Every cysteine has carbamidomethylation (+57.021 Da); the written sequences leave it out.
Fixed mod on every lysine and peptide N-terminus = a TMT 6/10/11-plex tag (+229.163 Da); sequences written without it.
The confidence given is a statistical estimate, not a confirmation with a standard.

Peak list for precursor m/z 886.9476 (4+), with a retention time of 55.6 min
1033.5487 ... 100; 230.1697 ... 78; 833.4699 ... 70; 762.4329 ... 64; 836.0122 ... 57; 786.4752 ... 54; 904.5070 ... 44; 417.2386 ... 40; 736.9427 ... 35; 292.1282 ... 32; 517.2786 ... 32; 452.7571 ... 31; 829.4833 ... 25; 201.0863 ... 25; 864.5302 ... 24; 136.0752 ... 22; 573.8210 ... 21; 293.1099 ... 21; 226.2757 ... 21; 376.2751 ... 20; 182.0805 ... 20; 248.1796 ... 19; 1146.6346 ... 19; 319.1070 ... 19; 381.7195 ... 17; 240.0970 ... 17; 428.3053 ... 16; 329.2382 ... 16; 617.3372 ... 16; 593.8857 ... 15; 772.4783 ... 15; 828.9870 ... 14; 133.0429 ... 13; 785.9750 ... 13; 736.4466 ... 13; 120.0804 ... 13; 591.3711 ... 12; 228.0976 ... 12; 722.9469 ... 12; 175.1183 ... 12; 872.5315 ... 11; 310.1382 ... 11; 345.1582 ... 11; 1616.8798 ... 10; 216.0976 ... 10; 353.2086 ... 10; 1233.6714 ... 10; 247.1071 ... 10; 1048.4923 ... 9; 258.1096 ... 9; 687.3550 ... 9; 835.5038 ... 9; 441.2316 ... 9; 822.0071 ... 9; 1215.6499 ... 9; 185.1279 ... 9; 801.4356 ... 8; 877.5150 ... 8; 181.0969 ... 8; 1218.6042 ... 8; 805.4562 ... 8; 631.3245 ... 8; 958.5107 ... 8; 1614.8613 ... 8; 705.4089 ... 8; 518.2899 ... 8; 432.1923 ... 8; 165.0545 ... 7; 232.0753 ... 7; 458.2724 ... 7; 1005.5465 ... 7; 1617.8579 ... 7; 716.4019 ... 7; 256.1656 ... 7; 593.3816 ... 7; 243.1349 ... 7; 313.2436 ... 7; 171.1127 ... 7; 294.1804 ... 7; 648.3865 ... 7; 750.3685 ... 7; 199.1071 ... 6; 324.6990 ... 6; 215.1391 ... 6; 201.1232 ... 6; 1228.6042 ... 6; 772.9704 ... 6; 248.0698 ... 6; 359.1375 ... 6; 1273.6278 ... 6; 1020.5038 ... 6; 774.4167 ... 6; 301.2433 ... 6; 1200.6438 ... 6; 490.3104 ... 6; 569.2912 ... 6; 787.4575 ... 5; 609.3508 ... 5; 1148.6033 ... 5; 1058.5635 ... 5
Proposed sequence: VVYGGGAAEISCALAVSQEADKCPTLEQY, probability 0.99
Mods: only the fixed ones
Formula: C148[13C]8H248N36[15N]2O51S2
Theoretical neutral mass: 3543.7631 Da
Precursor mass error: -0.5 ppm
Intensity explained: 41%
Bond coverage: 14 of 28
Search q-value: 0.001
Taxon: Homo sapiens
Order not fixed by the main ion series: C12-C23, P24-E27
Labelled peaks:
133.0429: imm(C(cam))
136.0752: imm(Y)
182.0805: y1
230.1697: tag ion
256.1656: internal-ALA
292.1282: y2-H2O
293.1099: y2-NH3
301.2433: a1
310.1382: y2
319.1070: internal-SCA
329.2382: b1
345.1582: internal-CAL
359.1375: internal-CPT
428.3053: b2
432.1923: internal-ISCA
441.2316: internal-PTLE
569.2912: internal-PTLEQ
591.3711: b3
648.3865: b4
705.4089: b5
750.3685: y6
762.4329: b6
833.4699: b7
904.5070: b8
1033.5487: b9
1146.6346: b10
1215.6499: b11-H2O
1233.6714: b11

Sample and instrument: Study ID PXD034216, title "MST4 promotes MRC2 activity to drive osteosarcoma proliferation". Source species: Homo sapiens. Recorded for this sample: strain: SaOS-2; material: osteosarcoma cells; tmt mix: MST4 overexpression and empty vector control, three replicates each. Protease: trypsin. Instrument: Orbitrap Fusion, HCD.